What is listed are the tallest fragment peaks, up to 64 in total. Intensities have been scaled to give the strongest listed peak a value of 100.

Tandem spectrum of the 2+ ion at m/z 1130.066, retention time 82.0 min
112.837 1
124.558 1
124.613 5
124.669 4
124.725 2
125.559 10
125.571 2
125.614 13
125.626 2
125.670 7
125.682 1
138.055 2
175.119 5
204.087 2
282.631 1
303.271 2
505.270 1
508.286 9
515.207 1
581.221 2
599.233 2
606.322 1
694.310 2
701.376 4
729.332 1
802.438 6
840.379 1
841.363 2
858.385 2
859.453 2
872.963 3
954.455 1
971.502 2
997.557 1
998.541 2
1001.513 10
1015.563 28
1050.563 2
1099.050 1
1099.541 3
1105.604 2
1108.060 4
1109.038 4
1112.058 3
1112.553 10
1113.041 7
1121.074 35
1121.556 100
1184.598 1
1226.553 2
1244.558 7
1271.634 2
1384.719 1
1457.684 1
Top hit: QEGAETLELSADGRPVTTQTR - fairly high
Mods: none | Molecular formula: C92H155N29O37 | Calculated mass: 2258.1139 Da | Source protein: Vesicular glutamate transporter 1 (SLC17A7, Q9P2U7) | Position in protein: 27-47 | Protein's organism: Homo sapiens | Precursor neutral mass: 2258.117 Da | Residues whose order the peaks leave open: Q1-E2, G3-E5, T6-L7, L9-D12, G13-R14, P15-V16, T18-T20
Ions assigned:
m/z 175.119: y1 +R
m/z 505.270: y4 +TQT
m/z 606.322: y5 +T
m/z 802.438: y7 +PV
m/z 1015.563: y9 +GR
m/z 701.376: y13^2+
m/z 872.963: y16^2+ +TLE
m/z 1001.513: y19^2+ +GAE
m/z 515.207: b5
m/z 729.332: b7 +TL
m/z 858.385: b8 +E
m/z 1244.558: b12
m/z 1457.684: b14 +GR
m/z 997.557: y9-H2O
m/z 998.541: y9-NH3
m/z 1184.598: y11-NH3
m/z 1271.634: y12-NH3
m/z 1384.719: y13-NH3
m/z 599.233: b6-NH3
m/z 840.379: b8-H2O
m/z 841.363: b8-NH3
m/z 1226.553: b12-H2O
m/z 1121.556: parent-NH3^2+

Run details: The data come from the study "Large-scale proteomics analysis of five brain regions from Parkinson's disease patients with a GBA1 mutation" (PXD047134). Biological source: Homo sapiens. The sample: material: brain tissue; clinical group: idiopathic Parkinson's disease. The proteins were cleaved with trypsin. Instrument and fragmentation method: Q Exactive HF, HCD.